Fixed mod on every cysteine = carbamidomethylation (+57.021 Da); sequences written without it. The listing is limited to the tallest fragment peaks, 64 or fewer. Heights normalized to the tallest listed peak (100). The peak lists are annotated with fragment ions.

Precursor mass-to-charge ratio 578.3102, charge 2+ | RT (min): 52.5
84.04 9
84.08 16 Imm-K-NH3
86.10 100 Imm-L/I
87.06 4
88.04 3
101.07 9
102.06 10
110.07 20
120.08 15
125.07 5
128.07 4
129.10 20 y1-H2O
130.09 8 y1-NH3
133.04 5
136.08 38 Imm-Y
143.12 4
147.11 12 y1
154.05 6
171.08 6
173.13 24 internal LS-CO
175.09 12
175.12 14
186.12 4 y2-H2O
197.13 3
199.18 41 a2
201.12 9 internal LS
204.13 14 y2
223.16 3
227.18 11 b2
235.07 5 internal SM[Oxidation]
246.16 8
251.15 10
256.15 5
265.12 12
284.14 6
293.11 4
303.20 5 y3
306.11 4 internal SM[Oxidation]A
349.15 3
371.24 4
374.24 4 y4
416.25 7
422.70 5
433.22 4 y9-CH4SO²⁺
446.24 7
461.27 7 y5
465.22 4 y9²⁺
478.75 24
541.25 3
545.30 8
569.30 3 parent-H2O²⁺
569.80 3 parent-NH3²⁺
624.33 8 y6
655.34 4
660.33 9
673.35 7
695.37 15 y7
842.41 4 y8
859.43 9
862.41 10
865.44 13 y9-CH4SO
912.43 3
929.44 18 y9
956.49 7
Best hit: LLSM[Oxidation]AYSAVGK, 0.99
PTMs: oxidation on M4; Chemical formula: C51H86N12O16S; Precursor error: +4.6 ppm; Explained intensity: 58%; Bond coverage: 9 of 10; From protein: Proteasome adapter and scaffold protein ECM29 (ECPAS, Q5VYK3); Precursor neutral mass: 1154.606 Da; Order not fixed by the main ion series: none

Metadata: Sample source (organism): Homo sapiens. Ultracentrifugation and iodixanol gradient isolation, RIPA lysis, SDS-PAGE gel run-in, in-gel trypsin digestion, C18 nanoLC 180 min gradient, Q Exactive Plus data-dependent MS/MS. Proteolysis: trypsin. Measured on Q Exactive Plus (HCD).